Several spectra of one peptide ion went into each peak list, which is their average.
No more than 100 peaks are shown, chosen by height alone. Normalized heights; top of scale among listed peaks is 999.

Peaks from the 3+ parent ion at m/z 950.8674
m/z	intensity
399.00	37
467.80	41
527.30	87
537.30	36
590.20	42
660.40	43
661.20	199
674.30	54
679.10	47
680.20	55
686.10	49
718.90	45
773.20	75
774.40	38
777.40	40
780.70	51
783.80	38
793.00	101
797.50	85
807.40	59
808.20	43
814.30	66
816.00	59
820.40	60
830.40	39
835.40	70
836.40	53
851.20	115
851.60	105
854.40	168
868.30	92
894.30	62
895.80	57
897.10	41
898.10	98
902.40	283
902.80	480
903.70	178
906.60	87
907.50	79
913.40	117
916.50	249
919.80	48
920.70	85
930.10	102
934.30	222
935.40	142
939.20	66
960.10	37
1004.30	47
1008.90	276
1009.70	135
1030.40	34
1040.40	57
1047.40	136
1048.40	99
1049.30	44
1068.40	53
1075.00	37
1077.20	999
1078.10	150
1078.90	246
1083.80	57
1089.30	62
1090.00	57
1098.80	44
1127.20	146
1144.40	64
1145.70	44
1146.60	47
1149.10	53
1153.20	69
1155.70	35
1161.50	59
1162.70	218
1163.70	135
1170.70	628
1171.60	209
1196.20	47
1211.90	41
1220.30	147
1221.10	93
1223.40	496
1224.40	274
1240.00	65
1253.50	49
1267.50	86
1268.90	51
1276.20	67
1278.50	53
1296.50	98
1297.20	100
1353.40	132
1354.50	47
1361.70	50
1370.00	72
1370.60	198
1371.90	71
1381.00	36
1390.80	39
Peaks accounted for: {"1077.20": "y19²⁺", "902.80": "y16²⁺", "1008.90": "y18²⁺", "916.50": "b9-H2O", "934.30": "b9", "1162.70": "b21²⁺", "854.40": "y15²⁺ or b16²⁺", "935.40": "b9 isotope", "1047.40": "b10", "913.40": "y25³⁺", "851.20": "y23³⁺", "1048.40": "b10 isotope", "1296.50": "b24²⁺", "527.30": "y5", "835.40": "b8", "1276.20": "y23²⁺", "674.30": "y6"}
Possible sequences: {"IGELVSVHVIPRPHGDLEEVFPIGLK": "near certain, 99%"}
Chemical formula: C132H212N34O36
Cleavages seen: 9 of 25
Residues whose order the peaks leave open: G2-E3, L4-V7, P11-V20, P22-G24, L25-K26

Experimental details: Organism of origin: Escherichia coli. The fragments were produced by CID. The fragment scans are low resolution (about ±0.5 m/z).